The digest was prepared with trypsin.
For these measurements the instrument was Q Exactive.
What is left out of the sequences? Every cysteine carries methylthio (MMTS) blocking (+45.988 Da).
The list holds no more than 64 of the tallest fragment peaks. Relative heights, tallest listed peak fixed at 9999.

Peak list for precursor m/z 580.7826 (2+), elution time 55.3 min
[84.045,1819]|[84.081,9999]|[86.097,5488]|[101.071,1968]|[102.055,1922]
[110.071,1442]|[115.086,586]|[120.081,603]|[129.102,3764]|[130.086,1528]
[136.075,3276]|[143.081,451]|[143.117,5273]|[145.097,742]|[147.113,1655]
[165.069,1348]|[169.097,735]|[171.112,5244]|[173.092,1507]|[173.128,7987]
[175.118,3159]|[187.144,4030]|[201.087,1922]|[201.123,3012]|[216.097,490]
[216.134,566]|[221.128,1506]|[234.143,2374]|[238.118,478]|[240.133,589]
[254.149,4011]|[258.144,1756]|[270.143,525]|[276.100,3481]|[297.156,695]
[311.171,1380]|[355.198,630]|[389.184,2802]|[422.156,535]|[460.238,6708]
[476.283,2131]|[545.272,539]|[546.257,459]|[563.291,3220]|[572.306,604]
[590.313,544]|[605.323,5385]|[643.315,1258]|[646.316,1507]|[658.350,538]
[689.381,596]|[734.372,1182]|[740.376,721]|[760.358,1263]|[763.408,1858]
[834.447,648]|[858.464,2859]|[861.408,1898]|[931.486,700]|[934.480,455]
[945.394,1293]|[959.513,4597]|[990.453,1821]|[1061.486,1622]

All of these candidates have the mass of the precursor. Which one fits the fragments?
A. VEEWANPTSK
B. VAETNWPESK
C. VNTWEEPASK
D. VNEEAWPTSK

(B)

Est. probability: 99%
Annotated peaks:
84.045	E-H2O immonium
84.081	K-NH3 immonium
102.055	E immonium
129.102	y1-H2O
130.086	y1-NH3
143.117	a2
147.113	y1
171.112	b2
216.134	y2-H2O
234.143	y2
460.238	y4
646.316	y5
760.358	y6
861.408	y7
990.453	y8
1061.486	y9